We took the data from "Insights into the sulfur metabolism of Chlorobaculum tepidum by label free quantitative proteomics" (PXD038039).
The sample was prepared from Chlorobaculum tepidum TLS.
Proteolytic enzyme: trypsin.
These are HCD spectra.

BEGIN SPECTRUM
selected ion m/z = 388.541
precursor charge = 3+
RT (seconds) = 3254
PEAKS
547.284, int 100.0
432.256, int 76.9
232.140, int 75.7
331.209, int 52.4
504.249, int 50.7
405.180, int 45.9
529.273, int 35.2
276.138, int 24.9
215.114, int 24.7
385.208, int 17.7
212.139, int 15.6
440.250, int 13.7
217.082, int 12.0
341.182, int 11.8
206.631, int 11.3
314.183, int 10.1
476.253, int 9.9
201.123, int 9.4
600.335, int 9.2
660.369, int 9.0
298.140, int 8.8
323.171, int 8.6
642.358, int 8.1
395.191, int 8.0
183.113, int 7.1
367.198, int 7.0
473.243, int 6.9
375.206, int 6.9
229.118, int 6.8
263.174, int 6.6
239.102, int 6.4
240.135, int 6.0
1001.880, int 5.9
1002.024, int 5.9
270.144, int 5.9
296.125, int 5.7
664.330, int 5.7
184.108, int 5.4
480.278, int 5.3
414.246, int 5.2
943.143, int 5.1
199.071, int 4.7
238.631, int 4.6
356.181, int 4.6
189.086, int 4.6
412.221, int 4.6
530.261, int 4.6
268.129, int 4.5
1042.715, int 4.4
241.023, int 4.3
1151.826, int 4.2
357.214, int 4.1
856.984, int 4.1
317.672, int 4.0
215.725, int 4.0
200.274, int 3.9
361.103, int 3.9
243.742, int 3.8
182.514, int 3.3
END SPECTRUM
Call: M(ox)KEVIDTVGR [99%]
Modified residues: oxidation on M1
Formula: C48H86N14O17S
Theoretical neutral mass: 1162.6016 Da
Source protein: Small ribosomal subunit protein uS9 (rpsI, Q8KBK5)
Residues: 1-10
Organism: Chlorobaculum tepidum
Measured neutral mass: 1162.601 Da
Residues the ladder does not order: M1-K2, G9-R10
What each peak is:
- 183.11: TV-H2O internal
- 189.09: DT-CO internal
- 199.07: DT-H2O internal
- 201.12: TV internal
- 212.14: b2-CH4SO+
- 215.11: y2-NH3+
- 217.08: DT internal
- 229.12: EV internal
- 232.14: y2+
- 276.14: b2+
- 314.18: y3-NH3+
- 331.21: y3+
- 341.18: b3-CH4SO+
- 357.21: KEV internal
- 405.18: b3+
- 414.25: y4-H2O+
- 432.26: y4+
- 440.25: b4-CH4SO+
- 476.25: a4+
- 504.25: b4+
- 529.27: y5-H2O+
- 530.26: y5-NH3+
- 547.28: y5+
- 642.36: y6-H2O+
- 660.37: y6+